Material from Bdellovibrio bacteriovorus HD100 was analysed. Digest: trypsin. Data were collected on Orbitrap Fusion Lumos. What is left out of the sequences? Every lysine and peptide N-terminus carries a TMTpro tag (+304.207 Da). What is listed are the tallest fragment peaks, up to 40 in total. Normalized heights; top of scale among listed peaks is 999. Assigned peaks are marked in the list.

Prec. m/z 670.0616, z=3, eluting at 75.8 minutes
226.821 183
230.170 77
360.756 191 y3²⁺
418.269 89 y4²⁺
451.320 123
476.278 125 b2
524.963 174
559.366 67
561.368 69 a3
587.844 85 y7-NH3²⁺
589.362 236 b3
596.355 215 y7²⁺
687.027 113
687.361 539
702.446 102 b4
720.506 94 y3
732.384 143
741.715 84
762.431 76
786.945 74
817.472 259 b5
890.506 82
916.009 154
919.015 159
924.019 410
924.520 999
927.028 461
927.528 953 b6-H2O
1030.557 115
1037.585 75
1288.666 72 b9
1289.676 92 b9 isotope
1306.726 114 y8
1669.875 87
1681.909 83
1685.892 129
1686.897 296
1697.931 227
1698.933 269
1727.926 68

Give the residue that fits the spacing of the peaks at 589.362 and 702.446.
For a gap of 113.084, the match is leucine or isoleucine (L/I), with residue mass 113.084.

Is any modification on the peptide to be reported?
No.

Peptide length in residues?
It has 12 residues.

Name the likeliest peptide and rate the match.
GNLIDQVEDLKR
Reliability: 0.99